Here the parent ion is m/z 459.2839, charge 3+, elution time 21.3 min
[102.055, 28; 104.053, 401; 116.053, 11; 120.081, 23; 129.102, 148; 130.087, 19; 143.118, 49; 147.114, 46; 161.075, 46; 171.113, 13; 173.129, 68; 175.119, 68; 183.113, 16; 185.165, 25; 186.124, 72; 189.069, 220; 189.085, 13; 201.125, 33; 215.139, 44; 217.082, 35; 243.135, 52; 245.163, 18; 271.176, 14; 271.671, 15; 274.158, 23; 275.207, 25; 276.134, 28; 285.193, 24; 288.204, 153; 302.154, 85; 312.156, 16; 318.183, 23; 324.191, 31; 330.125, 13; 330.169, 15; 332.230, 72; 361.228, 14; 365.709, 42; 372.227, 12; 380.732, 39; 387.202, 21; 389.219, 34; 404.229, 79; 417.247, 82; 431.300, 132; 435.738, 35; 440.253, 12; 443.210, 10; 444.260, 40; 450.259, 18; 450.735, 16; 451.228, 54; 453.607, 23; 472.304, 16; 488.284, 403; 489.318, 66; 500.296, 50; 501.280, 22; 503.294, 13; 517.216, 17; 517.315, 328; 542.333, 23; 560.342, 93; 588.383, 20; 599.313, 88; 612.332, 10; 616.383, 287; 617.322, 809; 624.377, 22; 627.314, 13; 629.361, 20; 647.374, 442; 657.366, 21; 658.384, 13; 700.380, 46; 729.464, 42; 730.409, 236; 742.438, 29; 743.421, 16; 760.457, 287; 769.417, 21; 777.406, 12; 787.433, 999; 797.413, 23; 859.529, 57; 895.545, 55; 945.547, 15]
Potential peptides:
#1 KAGFIVLSEVGKK (near certain)
Mods: none | Formula: C64H110N16O17 | Matched intensity: 35% | Backbone bonds with an ion: 10 of 12 | Protein match: Phosphosulfolactate synthase (comA, Q6M0J7) | Order not fixed by the main ion series: A2-F4
Interpreted peaks: 147.114 -> y1 | 275.207 -> y2 | 332.230 -> y3 | 431.300 -> y4 | 560.342 -> y5 | 647.374 -> y6 | 324.191 -> y6 2+ | 760.457 -> y7 | 380.732 -> y7 2+ | 859.529 -> y8 | 624.377 -> y12 2+ | 404.229 -> b4 | 517.315 -> b5 | 616.383 -> b6 | 729.464 -> b7 | 945.547 -> b9 | 129.102 -> y1-H2O | 130.087 -> y1-NH3 | 542.333 -> y5-H2O | 271.671 -> y5-H2O 2+ | 629.361 -> y6-H2O | 742.438 -> y7-H2O | 183.113 -> b2-NH3 | 120.081 -> b3-H2O 2+ | 387.202 -> b4-NH3 | 489.318 -> a5 | 453.607 -> precursor-NH3 3+ | 276.134 -> int AGF | 285.193 -> int VGK | 312.156 -> int LSE-H2O | 318.183 -> int GFI | 330.169 -> int LSE | 389.219 -> int AGFI | 102.055 -> imm(E)
Another precursor seems to contribute: MGIEAEIR, 2+, precursor 459.74. Ions: 175.119 -> y1 | 189.069 -> b2 | 288.204 -> y2 | 302.154 -> b3 | 417.247 -> y3 | 488.284 -> y4 | 730.409 -> y6 | 787.433 -> y7

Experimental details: The study covers Nitratidesulfovibrio vulgaris str. Hildenborough and Methanococcus maripaludis S2. Experimental condition: treatment: monoculture; material: whole cells; medium: CCMA medium, anaerobic, 37 °C; time: stationary phase. The digest was prepared with trypsin. Run on Orbitrap Exploris 480, fragmented with HCD.